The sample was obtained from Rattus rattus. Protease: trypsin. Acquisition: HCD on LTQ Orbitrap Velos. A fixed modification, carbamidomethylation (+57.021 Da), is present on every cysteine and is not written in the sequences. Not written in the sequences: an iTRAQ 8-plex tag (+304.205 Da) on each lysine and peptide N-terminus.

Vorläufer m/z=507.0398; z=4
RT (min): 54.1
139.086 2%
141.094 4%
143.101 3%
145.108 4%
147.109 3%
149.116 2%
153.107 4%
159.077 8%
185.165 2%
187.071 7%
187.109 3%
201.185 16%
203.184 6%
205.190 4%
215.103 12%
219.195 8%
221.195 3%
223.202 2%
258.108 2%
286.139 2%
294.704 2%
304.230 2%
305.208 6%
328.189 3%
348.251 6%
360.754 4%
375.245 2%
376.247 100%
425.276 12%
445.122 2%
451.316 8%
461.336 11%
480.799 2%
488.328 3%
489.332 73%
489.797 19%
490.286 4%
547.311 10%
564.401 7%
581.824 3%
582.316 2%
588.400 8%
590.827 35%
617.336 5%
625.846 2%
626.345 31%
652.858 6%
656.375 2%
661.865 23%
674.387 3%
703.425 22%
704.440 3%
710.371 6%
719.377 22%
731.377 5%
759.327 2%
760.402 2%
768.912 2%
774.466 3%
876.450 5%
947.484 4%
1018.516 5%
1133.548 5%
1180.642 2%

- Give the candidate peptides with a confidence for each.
  AIVDAASDEERLK (near certain)

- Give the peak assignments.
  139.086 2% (?)
141.094 4% (?)
143.101 3% (?)
145.108 4% (?)
147.109 3% (?)
149.116 2% (?)
153.107 4% (?)
159.077 8% (internal-AS)
185.165 2% (?)
187.071 7% (internal-DA)
187.109 3% (internal-VD-CO)
201.185 16% (?)
203.184 6% (?)
205.190 4% (?)
215.103 12% (internal-VD)
219.195 8% (?)
221.195 3% (?)
223.202 2% (?)
258.108 2% (internal-DAA)
286.139 2% (internal-VDA)
294.704 2% (?)
304.230 2% (?)
305.208 6% (whole tag)
328.189 3% (internal-IVD)
348.251 6% (a1)
360.754 4% (y3++)
375.245 2% (?)
376.247 100% (b1)
425.276 12% (y4++)
445.122 2% (?)
451.316 8% (y1)
461.336 11% (a2)
480.799 2% (?)
488.328 3% (?)
489.332 73% (b2)
489.797 19% (y5++)
490.286 4% (?)
547.311 10% (y6++)
564.401 7% (y2)
581.824 3% (y7-H2O++)
582.316 2% (y7-NH3++)
588.400 8% (b3)
590.827 35% (y7++)
617.336 5% (y8-H2O++)
625.846 2% (?)
626.345 31% (y8++)
652.858 6% (y9-H2O++)
656.375 2% (?)
661.865 23% (y9++)
674.387 3% (?)
703.425 22% (b4)
704.440 3% (b4 isotope)
710.371 6% (y10-H2O++)
719.377 22% (y10++)
731.377 5% (b11++)
759.327 2% (?)
760.402 2% (y11-NH3++)
768.912 2% (y11++)
774.466 3% (b5)
876.450 5% (?)
947.484 4% (?)
1018.516 5% (?)
1133.548 5% (?)
1180.642 2% (y7)

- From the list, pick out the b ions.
  b1, b2, b3, b4, b5 and b11.

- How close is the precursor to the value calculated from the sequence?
  The error is -3.1 ppm, given a calculated m/z of 507.0414.

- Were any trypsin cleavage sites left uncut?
  1, on the C-terminal side of R11.